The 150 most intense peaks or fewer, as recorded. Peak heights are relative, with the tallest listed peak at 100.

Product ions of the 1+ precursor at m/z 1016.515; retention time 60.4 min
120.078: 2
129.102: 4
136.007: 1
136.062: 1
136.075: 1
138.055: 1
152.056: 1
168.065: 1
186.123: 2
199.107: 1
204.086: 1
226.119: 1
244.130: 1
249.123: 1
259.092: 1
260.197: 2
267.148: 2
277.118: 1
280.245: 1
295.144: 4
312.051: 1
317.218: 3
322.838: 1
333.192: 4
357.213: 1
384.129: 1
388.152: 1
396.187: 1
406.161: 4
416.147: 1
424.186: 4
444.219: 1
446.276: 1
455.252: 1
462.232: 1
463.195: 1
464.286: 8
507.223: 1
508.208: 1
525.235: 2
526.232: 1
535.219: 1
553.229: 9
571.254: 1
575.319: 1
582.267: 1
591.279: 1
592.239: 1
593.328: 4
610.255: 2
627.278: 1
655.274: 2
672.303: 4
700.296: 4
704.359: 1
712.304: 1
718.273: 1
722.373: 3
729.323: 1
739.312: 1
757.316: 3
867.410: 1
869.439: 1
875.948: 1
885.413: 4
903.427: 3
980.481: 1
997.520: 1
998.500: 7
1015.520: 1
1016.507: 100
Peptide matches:
- FFEEFGKL | 0.99
Modified residues: none
Chemical formula: C51H69N9O13
Monoisotopic mass: 1015.5015 Da
Intensity explained: 86%
Protein: Inhibitor of Bruton tyrosine kinase (IBTK, Q9P2D0)
Assigned peaks:
y2+	260.197
y3+	317.218
y4+	464.286
y5+	593.328
y6+	722.373
y7+	869.439
b2+	295.144
b3+	424.186
b4+	553.229
b5+	700.296
b6+	757.316
b7+	885.413
y4-H2O+	446.276
y5-H2O+	575.319
y6-H2O+	704.359
b4-H2O+	535.219
b6-H2O+	739.312
b7-H2O+	867.410
a2+	267.148
a3+	396.187
a4+	525.235
a5+	672.303
a6+	729.323
precursor-H2O+	998.500
precursor+	1016.507
int(GK)	186.123
int(FE-CO)	249.123
int(EE)	259.092
int(FE)	277.118
int(FGK)	333.192
int(FEE-H2O)	388.152
int(FEE)	406.161
int(EFGK)	462.232
imm(F)	120.078

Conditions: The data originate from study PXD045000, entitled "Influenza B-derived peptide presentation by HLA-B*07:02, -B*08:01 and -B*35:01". The sample was taken from Homo sapiens. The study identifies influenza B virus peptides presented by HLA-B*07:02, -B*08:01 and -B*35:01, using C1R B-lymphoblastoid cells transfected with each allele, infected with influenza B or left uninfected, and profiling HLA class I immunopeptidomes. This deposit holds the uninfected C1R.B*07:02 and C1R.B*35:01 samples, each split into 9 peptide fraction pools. Experimental condition: strain: C1R.B*35:01; material: B-lymphoblastoid cells; genotype: transfected with HLA-B*35:01; treatment: uninfected; extract: HLA class I peptides immunopurified with W6/32 antibody; fraction: pool 9. Proteolytic digestion was not part of the sample preparation. MS instrument: Q Exactive.